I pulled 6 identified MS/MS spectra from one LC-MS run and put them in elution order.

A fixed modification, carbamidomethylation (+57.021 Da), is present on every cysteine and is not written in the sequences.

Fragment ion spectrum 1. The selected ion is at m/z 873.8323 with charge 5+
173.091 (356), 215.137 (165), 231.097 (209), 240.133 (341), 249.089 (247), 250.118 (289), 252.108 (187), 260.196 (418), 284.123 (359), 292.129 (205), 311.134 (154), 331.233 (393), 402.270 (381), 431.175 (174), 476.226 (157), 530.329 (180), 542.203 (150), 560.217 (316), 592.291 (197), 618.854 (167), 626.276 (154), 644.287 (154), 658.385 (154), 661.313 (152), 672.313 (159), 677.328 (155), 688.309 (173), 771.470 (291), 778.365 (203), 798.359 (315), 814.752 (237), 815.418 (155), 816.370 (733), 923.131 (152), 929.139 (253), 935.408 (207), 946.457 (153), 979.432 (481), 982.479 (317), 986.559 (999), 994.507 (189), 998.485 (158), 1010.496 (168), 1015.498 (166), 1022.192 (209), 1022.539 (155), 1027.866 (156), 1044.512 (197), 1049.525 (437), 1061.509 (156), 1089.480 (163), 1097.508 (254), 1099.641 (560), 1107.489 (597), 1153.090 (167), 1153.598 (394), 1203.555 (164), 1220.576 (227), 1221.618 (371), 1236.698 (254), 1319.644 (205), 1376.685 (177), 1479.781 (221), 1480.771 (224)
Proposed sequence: ATEEEKQYQITM[Oxidation]LDNLHNFHEAKVNEHLNTLQQAAIK (almost certain)
Precursor neutral mass: 4364.125 Da
Order taken from the database: A1-T2, M12-L16, N18-F19, H20-V24, N25-E26, N29-T30, I36-K37
Explained peaks:
173.091 356 b2
215.137 165 IT internal
231.097 209 TE internal
240.133 341 n/a
249.089 247 TM[Oxidation] internal
250.118 289 n/a
252.108 187 HN internal
260.196 418 y2
284.123 359 b3-H2O
292.129 205 QY internal
311.134 154 n/a
331.233 393 y3
402.270 381 y4
431.175 174 b4
476.226 157 n/a
530.329 180 y5
542.203 150 b5-H2O
560.217 316 b5
592.291 197 n/a
618.854 167 y11++
626.276 154 n/a
644.287 154 n/a
658.385 154 y6
661.313 152 b11++
672.313 159 n/a
677.328 155 n/a
688.309 173 b6
771.470 291 y7
778.365 203 n/a
798.359 315 b7-H2O
814.752 237 y21+++
815.418 155 n/a
816.370 733 b7
923.131 152 n/a
929.139 253 n/a
935.408 207 n/a
946.457 153 n/a
979.432 481 b8
982.479 317 n/a
986.559 999 y9
994.507 189 n/a
998.485 158 n/a
1010.496 168 n/a
1015.498 166 n/a
1022.192 209 n/a
1022.539 155 y18++
1027.866 156 n/a
1044.512 197 n/a
1049.525 437 n/a
1061.509 156 n/a
1089.480 163 b9-H2O
1097.508 254 n/a
1099.641 560 y10
1107.489 597 b9
1153.090 167 y20++
1153.598 394 y20++ 13C
1203.555 164 b10-NH3
1220.576 227 b10
1221.618 371 y21++
1236.698 254 y11
1319.644 205 n/a
1376.685 177 n/a
1479.781 221 y13
1480.771 224 y13 13C

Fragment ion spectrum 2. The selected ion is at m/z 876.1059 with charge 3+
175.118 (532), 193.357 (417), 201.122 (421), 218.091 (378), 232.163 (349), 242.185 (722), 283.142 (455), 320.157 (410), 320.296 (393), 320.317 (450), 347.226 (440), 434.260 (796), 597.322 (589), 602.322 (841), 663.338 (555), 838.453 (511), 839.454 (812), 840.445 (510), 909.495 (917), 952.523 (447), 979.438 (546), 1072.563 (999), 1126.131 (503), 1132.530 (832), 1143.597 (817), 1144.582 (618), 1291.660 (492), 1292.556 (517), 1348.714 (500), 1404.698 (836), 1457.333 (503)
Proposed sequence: LKYEM[Oxidation]EANKVNFAYAGALYSSIK (highly likely)
Precursor neutral mass: 2625.296 Da
Order taken from the database: L1-K2, Y3-V10, N11-F12, G16-L18, S21-K23
Explained peaks:
175.118 532 n/a
193.357 417 n/a
201.122 421 n/a
218.091 378 n/a
232.163 349 n/a
242.185 722 b2
283.142 455 n/a
320.157 410 n/a
320.296 393 n/a
320.317 450 n/a
347.226 440 y3
434.260 796 y4
597.322 589 y5
602.322 841 n/a
663.338 555 n/a
838.453 511 y8
839.454 812 n/a
840.445 510 n/a
909.495 917 y9
952.523 447 n/a
979.438 546 n/a
1072.563 999 y10
1126.131 503 n/a
1132.530 832 n/a
1143.597 817 y11
1144.582 618 n/a
1291.660 492 n/a
1292.556 517 n/a
1348.714 500 n/a
1404.698 836 y13
1457.333 503 n/a

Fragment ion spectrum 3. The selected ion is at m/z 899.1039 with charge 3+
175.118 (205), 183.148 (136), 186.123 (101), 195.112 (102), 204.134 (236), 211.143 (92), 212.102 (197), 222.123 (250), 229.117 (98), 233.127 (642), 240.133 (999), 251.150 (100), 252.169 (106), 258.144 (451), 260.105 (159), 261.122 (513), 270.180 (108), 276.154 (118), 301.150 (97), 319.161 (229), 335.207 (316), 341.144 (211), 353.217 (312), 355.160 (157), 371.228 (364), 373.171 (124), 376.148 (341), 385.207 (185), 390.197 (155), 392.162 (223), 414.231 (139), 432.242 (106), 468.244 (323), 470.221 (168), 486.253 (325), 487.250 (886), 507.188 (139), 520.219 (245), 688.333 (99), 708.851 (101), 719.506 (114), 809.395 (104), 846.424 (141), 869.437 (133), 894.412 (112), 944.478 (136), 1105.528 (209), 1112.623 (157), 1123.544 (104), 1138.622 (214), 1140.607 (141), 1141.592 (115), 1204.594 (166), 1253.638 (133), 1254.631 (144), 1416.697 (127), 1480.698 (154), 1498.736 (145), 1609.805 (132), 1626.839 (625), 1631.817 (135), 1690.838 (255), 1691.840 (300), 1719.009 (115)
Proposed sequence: EKLDPYMQPLYDALRDM[Oxidation]IPNEK (highly likely)
Precursor neutral mass: 2694.290 Da
Order taken from the database: E1-K2, P5-Q8, P9-L10, Y11-I18, E21-K22
Explained peaks:
175.118 205 n/a
183.148 136 n/a
186.123 101 n/a
195.112 102 n/a
204.134 236 n/a
211.143 92 n/a
212.102 197 n/a
222.123 250 n/a
229.117 98 n/a
233.127 642 n/a
240.133 999 b2-H2O
251.150 100 n/a
252.169 106 n/a
258.144 451 b2
260.105 159 n/a
261.122 513 n/a
270.180 108 n/a
276.154 118 y2
301.150 97 n/a
319.161 229 n/a
335.207 316 n/a
341.144 211 PNE internal
353.217 312 b3-H2O
355.160 157 n/a
371.228 364 b3
373.171 124 y3-NH3
376.148 341 DPY internal
385.207 185 n/a
390.197 155 y3
392.162 223 PYM internal
414.231 139 n/a
432.242 106 n/a
468.244 323 b4-H2O
470.221 168 y4-NH3
486.253 325 b4
487.250 886 y4
507.188 139 DPYM internal
520.219 245 PYMQ internal
688.333 99 n/a
708.851 101 n/a
719.506 114 n/a
809.395 104 n/a
846.424 141 n/a
869.437 133 n/a
894.412 112 n/a
944.478 136 n/a
1105.528 209 y18++
1112.623 157 n/a
1123.544 104 n/a
1138.622 214 y10-CH4SO
1140.607 141 n/a
1141.592 115 n/a
1204.594 166 n/a
1253.638 133 y11-CH4SO
1254.631 144 y11-CH4SO 13C
1416.697 127 n/a
1480.698 154 y12
1498.736 145 n/a
1609.805 132 n/a
1626.839 625 y14-CH4SO
1631.817 135 n/a
1690.838 255 y14
1691.840 300 y14 13C
1719.009 115 n/a

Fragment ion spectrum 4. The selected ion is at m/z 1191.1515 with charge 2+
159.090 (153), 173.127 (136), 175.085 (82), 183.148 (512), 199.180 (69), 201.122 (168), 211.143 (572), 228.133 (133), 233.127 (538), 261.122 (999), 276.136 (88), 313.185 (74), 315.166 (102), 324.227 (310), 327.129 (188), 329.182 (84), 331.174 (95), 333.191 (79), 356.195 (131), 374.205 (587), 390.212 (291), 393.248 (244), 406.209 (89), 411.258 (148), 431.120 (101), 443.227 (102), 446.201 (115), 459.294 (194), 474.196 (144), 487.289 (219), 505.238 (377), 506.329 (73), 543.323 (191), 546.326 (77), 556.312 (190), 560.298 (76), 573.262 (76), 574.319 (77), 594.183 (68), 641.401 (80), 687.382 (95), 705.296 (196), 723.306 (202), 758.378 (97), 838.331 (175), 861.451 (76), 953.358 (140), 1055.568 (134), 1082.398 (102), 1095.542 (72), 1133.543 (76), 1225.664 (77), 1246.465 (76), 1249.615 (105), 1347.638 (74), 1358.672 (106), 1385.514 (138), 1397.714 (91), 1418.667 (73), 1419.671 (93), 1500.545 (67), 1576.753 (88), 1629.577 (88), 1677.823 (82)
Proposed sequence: M[Oxidation]KLNIALLAGDGIGPEVINEAVK (highly likely)
Precursor neutral mass: 2380.288 Da
Order taken from the database: M1-K2, L3-A6, L7-A9, G10-D11, G12-I13, G14-I18, N19-K23
Explained peaks:
159.090 153 n/a
173.127 136 n/a
175.085 82 n/a
183.148 512 n/a
199.180 69 n/a
201.122 168 n/a
211.143 572 n/a
228.133 133 n/a
233.127 538 n/a
261.122 999 n/a
276.136 88 b2
313.185 74 n/a
315.166 102 n/a
324.227 310 n/a
327.129 188 n/a
329.182 84 n/a
331.174 95 n/a
333.191 79 n/a
356.195 131 n/a
374.205 587 n/a
390.212 291 n/a
393.248 244 n/a
406.209 89 n/a
411.258 148 n/a
431.120 101 n/a
443.227 102 n/a
446.201 115 n/a
459.294 194 n/a
474.196 144 n/a
487.289 219 n/a
505.238 377 n/a
506.329 73 n/a
543.323 191 n/a
546.326 77 n/a
556.312 190 n/a
560.298 76 y5
573.262 76 n/a
574.319 77 n/a
594.183 68 n/a
641.401 80 n/a
687.382 95 b6
705.296 196 n/a
723.306 202 n/a
758.378 97 n/a
838.331 175 n/a
861.451 76 n/a
953.358 140 n/a
1055.568 134 y10
1082.398 102 n/a
1095.542 72 n/a
1133.543 76 n/a
1225.664 77 y12
1246.465 76 n/a
1249.615 105 n/a
1347.638 74 n/a
1358.672 106 n/a
1385.514 138 n/a
1397.714 91 y14
1418.667 73 n/a
1419.671 93 n/a
1500.545 67 n/a
1576.753 88 n/a
1629.577 88 n/a
1677.823 82 n/a

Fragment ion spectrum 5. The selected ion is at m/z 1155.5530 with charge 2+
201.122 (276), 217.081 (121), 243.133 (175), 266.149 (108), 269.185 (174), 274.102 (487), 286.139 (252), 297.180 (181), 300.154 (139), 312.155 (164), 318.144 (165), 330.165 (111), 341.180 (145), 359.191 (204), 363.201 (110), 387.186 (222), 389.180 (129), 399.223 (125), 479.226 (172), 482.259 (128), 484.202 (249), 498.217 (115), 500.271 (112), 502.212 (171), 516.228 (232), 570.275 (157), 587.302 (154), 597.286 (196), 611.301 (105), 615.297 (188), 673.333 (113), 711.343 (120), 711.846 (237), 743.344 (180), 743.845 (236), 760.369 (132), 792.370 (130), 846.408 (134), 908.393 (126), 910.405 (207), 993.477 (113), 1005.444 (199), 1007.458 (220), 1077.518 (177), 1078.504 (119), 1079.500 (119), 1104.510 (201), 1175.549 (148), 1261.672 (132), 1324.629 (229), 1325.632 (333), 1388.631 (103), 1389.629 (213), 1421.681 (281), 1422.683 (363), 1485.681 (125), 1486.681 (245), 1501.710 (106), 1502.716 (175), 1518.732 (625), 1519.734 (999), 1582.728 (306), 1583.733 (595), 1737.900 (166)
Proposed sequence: EVTDGLLPPPAYFSMNVAM[Oxidation]NK (highly likely)
Precursor neutral mass: 2309.091 Da
Order taken from the database: E1-T3, D4-G5, P10-F13, S14-V17, A18-K21
Explained peaks:
201.122 276 a2
217.081 121 n/a
243.133 175 n/a
266.149 108 n/a
269.185 174 n/a
274.102 487 n/a
286.139 252 n/a
297.180 181 n/a
300.154 139 n/a
312.155 164 b3-H2O
318.144 165 n/a
330.165 111 b3
341.180 145 n/a
359.191 204 n/a
363.201 110 n/a
387.186 222 n/a
389.180 129 n/a
399.223 125 n/a
479.226 172 y4
482.259 128 n/a
484.202 249 b5-H2O
498.217 115 n/a
500.271 112 n/a
502.212 171 b5
516.228 232 n/a
570.275 157 n/a
587.302 154 a6
597.286 196 b6-H2O
611.301 105 n/a
615.297 188 b6
673.333 113 n/a
711.343 120 y13-CH4SO++
711.846 237 n/a
743.344 180 y13++
743.845 236 y13++ 13C
760.369 132 n/a
792.370 130 n/a
846.408 134 y8-CH4SO
908.393 126 n/a
910.405 207 y8
993.477 113 y9-CH4SO
1005.444 199 n/a
1007.458 220 n/a
1077.518 177 n/a
1078.504 119 n/a
1079.500 119 n/a
1104.510 201 n/a
1175.549 148 n/a
1261.672 132 n/a
1324.629 229 y12-CH4SO
1325.632 333 y12-CH4SO 13C
1388.631 103 y12
1389.629 213 n/a
1421.681 281 y13-CH4SO
1422.683 363 y13-CH4SO 13C
1485.681 125 y13
1486.681 245 n/a
1501.710 106 n/a
1502.716 175 n/a
1518.732 625 y14-CH4SO
1519.734 999 y14-CH4SO 13C
1582.728 306 y14
1583.733 595 n/a
1737.900 166 n/a

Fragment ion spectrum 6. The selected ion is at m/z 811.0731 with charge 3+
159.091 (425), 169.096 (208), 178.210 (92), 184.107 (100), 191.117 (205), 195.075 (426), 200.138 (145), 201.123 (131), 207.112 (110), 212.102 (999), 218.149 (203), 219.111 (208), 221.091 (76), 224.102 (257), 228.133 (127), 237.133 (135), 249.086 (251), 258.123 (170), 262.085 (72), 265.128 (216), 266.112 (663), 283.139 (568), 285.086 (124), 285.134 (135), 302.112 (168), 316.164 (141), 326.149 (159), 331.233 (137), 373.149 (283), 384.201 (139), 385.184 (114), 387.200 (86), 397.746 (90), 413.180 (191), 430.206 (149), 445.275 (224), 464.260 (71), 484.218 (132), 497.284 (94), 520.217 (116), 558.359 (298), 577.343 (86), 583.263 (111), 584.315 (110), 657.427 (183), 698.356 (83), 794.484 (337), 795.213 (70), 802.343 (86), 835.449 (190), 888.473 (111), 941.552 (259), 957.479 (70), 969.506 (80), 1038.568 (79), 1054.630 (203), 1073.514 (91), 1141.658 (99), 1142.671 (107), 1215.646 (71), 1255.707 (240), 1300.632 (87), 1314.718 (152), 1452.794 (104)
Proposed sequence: NPAFAWDLNM[Oxidation]NSLFHVLNLAK (almost certain)
Precursor neutral mass: 2430.197 Da
Order taken from the database: N1-P2, A5-D7, L8-M10, A20-K21
Explained peaks:
159.091 425 W immonium
169.096 208 PA internal
178.210 92 n/a
184.107 100 a2
191.117 205 AF-CO internal
195.075 426 b2-NH3
200.138 145 y2-H2O
201.123 131 y2-NH3
207.112 110 n/a
212.102 999 b2
218.149 203 y2
219.111 208 AF internal
221.091 76 n/a
224.102 257 n/a
228.133 127 LN internal
237.133 135 HV internal
249.086 251 n/a
258.123 170 AW internal
262.085 72 NM[Oxidation] internal
265.128 216 b3-H2O
266.112 663 b3-NH3
283.139 568 b3
285.086 124 n/a
285.134 135 FH internal
302.112 168 WD internal
316.164 141 PAF internal
326.149 159 n/a
331.233 137 y3
373.149 283 AWD internal
384.201 139 FHV internal
385.184 114 n/a
387.200 86 PAFA internal
397.746 90 y7++
413.180 191 b4-NH3
430.206 149 b4
445.275 224 y4
464.260 71 HVLN internal
484.218 132 b5-NH3
497.284 94 LFHV internal
520.217 116 FAWD internal
558.359 298 y5
577.343 86 n/a
583.263 111 n/a
584.315 110 n/a
657.427 183 y6
698.356 83 n/a
794.484 337 y7
795.213 70 n/a
802.343 86 b7
835.449 190 n/a
888.473 111 n/a
941.552 259 y8
957.479 70 y16-NH3++
969.506 80 n/a
1038.568 79 n/a
1054.630 203 y9
1073.514 91 n/a
1141.658 99 y10
1142.671 107 y10 13C
1215.646 71 n/a
1255.707 240 y11
1300.632 87 n/a
1314.718 152 n/a
1452.794 104 y13-CH4SO

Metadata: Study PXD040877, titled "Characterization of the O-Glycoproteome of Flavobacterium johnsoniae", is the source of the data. The sample was obtained from Flavobacterium johnsoniae UW101. Recorded for this sample: strain: UW101; material: soluble fraction; extract: SDS-PAGE gel bands, trypsin digest. Cleavage enzyme: trypsin. Analysis was carried out on Orbitrap Fusion Lumos.